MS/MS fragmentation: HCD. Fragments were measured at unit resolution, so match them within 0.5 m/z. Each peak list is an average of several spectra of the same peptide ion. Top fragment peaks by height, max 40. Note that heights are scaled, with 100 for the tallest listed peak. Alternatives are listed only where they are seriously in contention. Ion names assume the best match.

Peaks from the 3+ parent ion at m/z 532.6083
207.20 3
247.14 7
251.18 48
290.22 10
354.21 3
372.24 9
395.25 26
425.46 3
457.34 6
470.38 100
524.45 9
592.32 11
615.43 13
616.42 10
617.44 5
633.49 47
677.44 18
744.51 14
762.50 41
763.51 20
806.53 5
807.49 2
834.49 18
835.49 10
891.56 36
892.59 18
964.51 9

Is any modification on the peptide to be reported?
Negative.

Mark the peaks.
470.38 is y4, 251.18 is b2, 633.49 is y5, 762.50 is y6, 891.56 is y7, 395.25 is b4, 763.51 is y6 isotope, 677.44 is a6, 892.59 is y7 isotope, 834.49 is b7, 744.51 is y6-H2O, 615.43 is y5-H2O, 592.32 is y9-H2O++, 835.49 is b7 isotope

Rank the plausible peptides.
HISGFYEEYPILK (very high)

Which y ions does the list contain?
y4, y5, y6 and y7.

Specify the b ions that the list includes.
b2, b4 and b7.